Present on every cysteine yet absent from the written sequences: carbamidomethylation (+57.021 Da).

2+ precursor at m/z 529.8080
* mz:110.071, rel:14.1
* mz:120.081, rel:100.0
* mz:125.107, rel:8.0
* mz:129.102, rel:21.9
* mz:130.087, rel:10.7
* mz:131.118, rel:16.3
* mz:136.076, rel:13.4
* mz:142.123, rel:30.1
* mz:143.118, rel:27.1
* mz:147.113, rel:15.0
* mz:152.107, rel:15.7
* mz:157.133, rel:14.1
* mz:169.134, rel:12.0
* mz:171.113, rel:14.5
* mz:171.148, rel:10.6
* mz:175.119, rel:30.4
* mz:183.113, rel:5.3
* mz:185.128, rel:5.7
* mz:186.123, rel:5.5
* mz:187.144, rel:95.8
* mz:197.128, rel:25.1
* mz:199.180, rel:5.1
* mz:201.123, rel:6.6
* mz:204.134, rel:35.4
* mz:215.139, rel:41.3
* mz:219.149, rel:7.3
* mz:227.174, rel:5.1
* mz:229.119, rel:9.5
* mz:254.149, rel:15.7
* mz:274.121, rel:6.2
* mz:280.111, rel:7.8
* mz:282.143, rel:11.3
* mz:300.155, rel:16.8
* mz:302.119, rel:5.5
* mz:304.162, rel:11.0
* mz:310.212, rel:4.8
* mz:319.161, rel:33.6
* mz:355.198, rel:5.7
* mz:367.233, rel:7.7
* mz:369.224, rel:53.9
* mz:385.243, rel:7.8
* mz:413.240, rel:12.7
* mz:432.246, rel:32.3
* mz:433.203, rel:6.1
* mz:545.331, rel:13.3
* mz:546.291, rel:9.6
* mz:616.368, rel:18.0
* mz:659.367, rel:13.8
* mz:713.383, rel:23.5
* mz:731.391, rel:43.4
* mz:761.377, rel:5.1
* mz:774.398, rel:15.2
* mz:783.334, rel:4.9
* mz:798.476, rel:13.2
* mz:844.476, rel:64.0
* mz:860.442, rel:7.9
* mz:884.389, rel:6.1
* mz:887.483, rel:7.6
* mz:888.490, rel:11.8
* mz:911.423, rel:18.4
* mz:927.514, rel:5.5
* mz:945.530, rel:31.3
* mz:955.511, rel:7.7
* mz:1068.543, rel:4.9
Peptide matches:
1. LTLS[Formyl]ALLDGK (about even)
2. LTLS[Formyl]ALIDGK (about even)
Mass alone cannot separate the I and L versions.
Neutral mass: 1057.601 Da
Interpreted peaks under the best match: 187.144 (a2), 844.476 (y8), 731.391 (y7), 215.139 (b2), 204.134 (y2), 319.161 (y3), 432.246 (y4), 945.530 (y9), 197.128 (b2-18), 713.383 (y7-18), 129.102 (y1-18), 616.368 (y6), 300.155 (int(LS[Formyl]A)), 147.113 (y1), 157.133 (int(AL-28)), 545.331 (y5), 413.240 (int(LS[Formyl]AL)), 282.143 (int(LS[Formyl]A-18)), 130.087 (y1-17), 229.119 (int(LS[Formyl])), 201.123 (int(LS[Formyl]-28)), 185.128 (int(AL)), 186.123 (y2-18), 927.514 (y9-18), 227.174 (int(LL)), 199.180 (int(LL-28)), 310.212 (b3-18)

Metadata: The specimen is from Mus musculus. Experimental condition: genotype: wild type; material: forebrain; extract: integral membrane fraction (carbonate-extracted); time: adult. Peptides were produced with trypsin as the protease.